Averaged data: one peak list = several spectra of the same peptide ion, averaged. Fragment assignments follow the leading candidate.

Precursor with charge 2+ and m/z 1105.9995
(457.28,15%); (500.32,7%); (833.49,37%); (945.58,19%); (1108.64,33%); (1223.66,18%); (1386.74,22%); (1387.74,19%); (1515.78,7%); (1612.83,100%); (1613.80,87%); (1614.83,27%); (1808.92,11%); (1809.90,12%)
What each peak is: 945.58: y7; 1108.64: y8; 1223.66: y9; 1386.74: y10; 1515.78: y11; 1612.83: y12; 1808.92: y14; 500.32: b5; 1387.74: y10 isotope; 1613.80: y12 isotope; 1809.90: y14 isotope
Potential peptides:
- ESGEPVPEYDYLPYFYSR (0.90)
Formula: C104H139N21O33
Explained intensity: 81%
Bond coverage: 8 of 17

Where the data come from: The origin of the sample is Zea mays. These are HCD spectra. Fragments were measured at unit resolution, so match them within 0.5 m/z.